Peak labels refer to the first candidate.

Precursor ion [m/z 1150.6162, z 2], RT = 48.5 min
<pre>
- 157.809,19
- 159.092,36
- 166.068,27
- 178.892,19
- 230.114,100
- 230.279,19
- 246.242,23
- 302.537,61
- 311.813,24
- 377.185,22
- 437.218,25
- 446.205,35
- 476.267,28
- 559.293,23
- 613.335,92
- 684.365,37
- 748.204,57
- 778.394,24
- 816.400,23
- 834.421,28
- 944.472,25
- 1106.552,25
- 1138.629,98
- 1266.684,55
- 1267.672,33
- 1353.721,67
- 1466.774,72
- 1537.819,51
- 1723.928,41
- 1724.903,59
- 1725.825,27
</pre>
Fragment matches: y(4)+ 476.267, y(5)+ +H 613.335, y(6)+ +A 684.365, y(10)+ 1138.629, y(12)+ +GA 1266.684, y(13)+ +S 1353.721, y(14)+ +L 1466.774, y(15)+ +A 1537.819, y(16)+ +W 1723.928, b(2)+ +TQ 230.114, b(3)+ +F 377.185, b(7)+ 834.421, b(4)-H2O+ 446.205, b(5)-H2O+ 559.293, b(7)-H2O+ 816.400, internal LAHD 437.218, imm W 159.092
First choice: TQFSLWALSGAPIMLAHDITK
Est. probability: 90%
Mods: none; Elemental formula: C106H166N26O29S; Theoretical neutral mass: 2299.2035 Da; Precursor error: +6.2 ppm; Explained intensity: 65%; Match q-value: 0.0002; Protein: Alpha-galactosidase (TGRH88_003420, A0A7J6KDS8); Protein positions: 352-372; Stretches of unproven order: T1-Q2, S4-L5, G10-A11, P12-L15, D18-K21

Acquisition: The biological source of the sample is Toxoplasma gondii RH. Cleavage enzyme: trypsin. MS/MS on Q Exactive HF, fragmentation by HCD.